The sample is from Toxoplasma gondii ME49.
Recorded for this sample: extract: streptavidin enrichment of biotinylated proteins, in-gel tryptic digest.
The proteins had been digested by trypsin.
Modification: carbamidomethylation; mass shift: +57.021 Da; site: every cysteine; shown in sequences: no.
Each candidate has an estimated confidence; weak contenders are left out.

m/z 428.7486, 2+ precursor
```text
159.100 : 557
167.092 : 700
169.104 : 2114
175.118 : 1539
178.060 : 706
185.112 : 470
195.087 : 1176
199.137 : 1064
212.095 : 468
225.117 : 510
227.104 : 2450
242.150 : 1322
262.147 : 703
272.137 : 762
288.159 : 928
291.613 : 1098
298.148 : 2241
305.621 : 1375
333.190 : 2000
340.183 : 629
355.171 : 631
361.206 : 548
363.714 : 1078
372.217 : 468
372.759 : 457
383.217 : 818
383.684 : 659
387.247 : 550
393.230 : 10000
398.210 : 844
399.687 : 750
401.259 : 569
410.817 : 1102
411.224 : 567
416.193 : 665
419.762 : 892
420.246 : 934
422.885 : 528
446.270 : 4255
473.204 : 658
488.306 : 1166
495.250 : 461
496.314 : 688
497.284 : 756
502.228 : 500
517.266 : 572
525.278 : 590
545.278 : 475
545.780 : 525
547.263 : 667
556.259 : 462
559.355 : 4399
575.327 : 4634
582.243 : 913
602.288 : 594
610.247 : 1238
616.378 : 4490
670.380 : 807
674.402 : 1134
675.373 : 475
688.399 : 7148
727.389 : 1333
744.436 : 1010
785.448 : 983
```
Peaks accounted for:
m/z 175.118: y_1 +R
m/z 262.147: y_2 +S
m/z 333.190: y_3 +A
m/z 446.270: y_4 +L
m/z 559.355: y_5 +I
m/z 688.399: y_6 +E
m/z 785.448: y_7 +P
m/z 393.230: y_7 2+
m/z 411.224: b_4
m/z 670.380: y_6-H2O
Match: APEILASR - 99%
Bond coverage: 7 of 7
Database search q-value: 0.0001
Residues the ladder does not order: none